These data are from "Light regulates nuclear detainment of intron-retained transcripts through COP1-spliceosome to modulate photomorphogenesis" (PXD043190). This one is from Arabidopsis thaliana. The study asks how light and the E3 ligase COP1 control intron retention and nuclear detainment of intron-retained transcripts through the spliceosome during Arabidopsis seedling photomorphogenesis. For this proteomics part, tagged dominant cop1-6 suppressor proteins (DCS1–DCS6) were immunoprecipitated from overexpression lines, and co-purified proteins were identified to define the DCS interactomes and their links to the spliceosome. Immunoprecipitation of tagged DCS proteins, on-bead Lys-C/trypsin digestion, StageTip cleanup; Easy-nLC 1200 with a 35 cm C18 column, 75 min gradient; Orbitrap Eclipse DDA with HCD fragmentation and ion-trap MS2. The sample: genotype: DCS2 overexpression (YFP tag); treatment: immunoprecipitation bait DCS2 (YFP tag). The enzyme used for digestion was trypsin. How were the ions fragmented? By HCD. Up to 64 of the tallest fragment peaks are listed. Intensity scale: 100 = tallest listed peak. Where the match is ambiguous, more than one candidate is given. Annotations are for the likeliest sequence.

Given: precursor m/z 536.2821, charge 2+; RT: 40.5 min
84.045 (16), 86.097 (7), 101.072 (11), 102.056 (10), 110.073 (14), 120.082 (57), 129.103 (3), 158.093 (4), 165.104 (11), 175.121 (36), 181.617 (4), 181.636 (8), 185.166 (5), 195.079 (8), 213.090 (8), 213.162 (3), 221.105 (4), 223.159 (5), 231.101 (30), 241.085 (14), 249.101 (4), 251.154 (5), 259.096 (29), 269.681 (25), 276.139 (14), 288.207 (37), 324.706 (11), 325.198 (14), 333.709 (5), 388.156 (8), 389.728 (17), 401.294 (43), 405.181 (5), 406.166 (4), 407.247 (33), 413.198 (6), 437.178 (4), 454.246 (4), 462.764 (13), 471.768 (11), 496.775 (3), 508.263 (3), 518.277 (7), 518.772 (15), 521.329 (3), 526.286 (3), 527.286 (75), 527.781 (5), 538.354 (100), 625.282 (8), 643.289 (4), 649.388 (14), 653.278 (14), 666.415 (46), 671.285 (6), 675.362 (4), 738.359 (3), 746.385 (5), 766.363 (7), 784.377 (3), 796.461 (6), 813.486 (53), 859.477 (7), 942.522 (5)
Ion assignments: 84.045 = immonium E-H2O | 86.097 = immonium L/I | 101.072 = immonium Q | 102.056 = a(1) | 110.073 = immonium H | 120.082 = immonium F | 158.093 = y(1)-NH3 | 175.121 = y(1) | 223.159 = int(HI-CO) | 231.101 = a(2) | 241.085 = b(2)-H2O | 251.154 = int(HI) | 259.096 = b(2) | 269.681 = y(4) 2+ | 276.139 = int(FQ) | 288.207 = y(2) | 325.198 = y(5)-NH3 2+ | 333.709 = y(5) 2+ | 388.156 = b(3)-H2O | 401.294 = y(3) | 405.181 = int(EFQ) | 406.166 = b(3) | 407.247 = y(6) 2+ | 413.198 = int(FQH) | 462.764 = y(7)-H2O 2+ | 471.768 = y(7) 2+ | 521.329 = y(4)-NH3 | 526.286 = int(FQHI) | 527.286 = prec-H2O 2+ | 527.781 = prec-NH3 2+ | 538.354 = y(4) | 643.289 = a(5) | 649.388 = y(5)-NH3 | 653.278 = b(5)-H2O | 666.415 = y(5) | 671.285 = b(5) | 766.363 = b(6)-H2O | 784.377 = b(6) | 796.461 = y(6)-NH3 | 813.486 = y(6) | 942.522 = y(7)
First choice: EEFQHILR
Reliability: confident, 99%
Could also be: nothing close
Modifications: none
Elemental formula: C48H74N14O14
Theoretical neutral mass: 1070.5509 Da
Error: -1.2 ppm
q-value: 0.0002
Precursor neutral mass: 1070.550 Da
Cleavage: one end was not made by the enzyme